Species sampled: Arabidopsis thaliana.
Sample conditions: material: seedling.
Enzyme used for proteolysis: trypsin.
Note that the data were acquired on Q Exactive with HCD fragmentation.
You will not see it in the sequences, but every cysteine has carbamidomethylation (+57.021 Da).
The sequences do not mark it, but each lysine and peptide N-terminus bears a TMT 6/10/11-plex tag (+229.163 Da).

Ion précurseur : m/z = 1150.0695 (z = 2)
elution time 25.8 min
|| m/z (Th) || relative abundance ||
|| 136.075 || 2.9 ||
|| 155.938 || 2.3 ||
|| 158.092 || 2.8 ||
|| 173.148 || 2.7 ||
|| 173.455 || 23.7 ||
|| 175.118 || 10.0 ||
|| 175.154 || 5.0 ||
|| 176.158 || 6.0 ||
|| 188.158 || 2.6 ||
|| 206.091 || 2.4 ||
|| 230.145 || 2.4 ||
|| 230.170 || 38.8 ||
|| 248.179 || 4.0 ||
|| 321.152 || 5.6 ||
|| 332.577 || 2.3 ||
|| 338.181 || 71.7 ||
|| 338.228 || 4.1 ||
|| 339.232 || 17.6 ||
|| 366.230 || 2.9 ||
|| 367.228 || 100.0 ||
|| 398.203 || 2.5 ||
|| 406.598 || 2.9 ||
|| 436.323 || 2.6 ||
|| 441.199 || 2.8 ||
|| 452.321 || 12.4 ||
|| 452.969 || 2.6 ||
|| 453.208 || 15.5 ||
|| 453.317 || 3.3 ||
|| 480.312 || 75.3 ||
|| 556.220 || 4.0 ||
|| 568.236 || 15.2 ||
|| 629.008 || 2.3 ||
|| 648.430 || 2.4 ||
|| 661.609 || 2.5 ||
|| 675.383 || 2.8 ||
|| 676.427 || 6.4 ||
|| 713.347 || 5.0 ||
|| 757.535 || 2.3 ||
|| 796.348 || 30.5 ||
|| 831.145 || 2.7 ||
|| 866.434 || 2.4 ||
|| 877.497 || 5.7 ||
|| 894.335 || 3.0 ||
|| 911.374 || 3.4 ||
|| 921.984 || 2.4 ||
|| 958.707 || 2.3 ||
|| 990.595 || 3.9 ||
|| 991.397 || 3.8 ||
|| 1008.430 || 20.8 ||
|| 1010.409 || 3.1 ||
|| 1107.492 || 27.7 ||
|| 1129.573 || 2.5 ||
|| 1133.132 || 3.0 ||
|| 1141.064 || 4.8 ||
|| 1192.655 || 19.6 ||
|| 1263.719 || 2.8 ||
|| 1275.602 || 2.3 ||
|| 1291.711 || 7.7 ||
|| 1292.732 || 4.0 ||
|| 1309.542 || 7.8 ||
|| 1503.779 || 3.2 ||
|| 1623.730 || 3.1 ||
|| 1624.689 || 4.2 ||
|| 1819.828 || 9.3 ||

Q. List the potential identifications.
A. HLPVSNISDVPDLDDDYR [99%]

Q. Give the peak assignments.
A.
y1 175.118
y2 338.181
y3 453.208
y4 568.236
y6 796.348
y7 911.374
y8 1008.430
y9 1107.492
y11 1309.542
y14 1623.730
y16 1819.828
b1 367.228
b2 480.312
b4 676.427
b6 877.497
b7 990.595
b9 1192.655
b10 1291.711
b12 1503.779
y1-NH3 158.092
y2-NH3 321.152
y7-NH3 894.335
y8-NH3 991.397
a1 339.232
a2 452.321
a10 1263.719
precursor-H2O(2+) 1141.064
int. PVSN 398.203
int. PDLD 441.199
int. PDLDD 556.220
imm(Y) 136.075
intact tag 230.170

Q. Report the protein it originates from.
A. 1-aminocyclopropane-1-carboxylate oxidase 4 (ACO4, Q06588), residues 94 to 111.